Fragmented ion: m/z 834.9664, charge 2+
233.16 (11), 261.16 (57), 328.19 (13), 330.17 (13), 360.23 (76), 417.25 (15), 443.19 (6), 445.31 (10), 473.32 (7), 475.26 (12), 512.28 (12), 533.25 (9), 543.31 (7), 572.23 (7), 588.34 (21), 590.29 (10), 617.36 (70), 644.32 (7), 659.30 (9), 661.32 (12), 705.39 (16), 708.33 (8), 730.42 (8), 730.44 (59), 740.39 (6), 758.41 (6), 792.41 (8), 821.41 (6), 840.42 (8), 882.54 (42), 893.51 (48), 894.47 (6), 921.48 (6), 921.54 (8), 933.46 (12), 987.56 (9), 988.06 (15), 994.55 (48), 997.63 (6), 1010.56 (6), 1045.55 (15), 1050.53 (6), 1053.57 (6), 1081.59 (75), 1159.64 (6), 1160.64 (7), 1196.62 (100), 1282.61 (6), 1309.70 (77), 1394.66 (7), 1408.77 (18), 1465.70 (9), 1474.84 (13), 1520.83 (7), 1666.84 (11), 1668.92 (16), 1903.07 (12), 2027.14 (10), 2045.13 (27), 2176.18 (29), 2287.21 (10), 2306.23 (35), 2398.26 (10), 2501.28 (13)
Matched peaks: 417.25: y3+; 617.36: y5+; 730.44: y6+; 893.51: y7+; 994.55: y8+; 1081.59: y9+; 1196.62: y10+; 1309.70: y11+; 1408.77: y12+; 261.16: b2+; 360.23: b3+; 473.32: b4+; 588.34: b5+; 758.41: b7-H2O+; 921.48: b8-H2O+; 233.16: a2+; 1668.92: parent+; 328.19: VID internal; 475.26: FVID internal
Best match: LFVIDSTYLSIIER
How sure: 99%
Modified residues: none | Elemental formula: C78H125N17O23 | Share of listed intensity explained: 59% | Cleavages seen: 9 of 13 | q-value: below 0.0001 | Order taken from the database: L1-F2, S10-I11, I12-R14

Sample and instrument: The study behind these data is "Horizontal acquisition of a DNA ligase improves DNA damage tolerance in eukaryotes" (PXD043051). This one is from Adineta vaga. Digestion was done with trypsin. Note that the instrument was timsTOF Pro.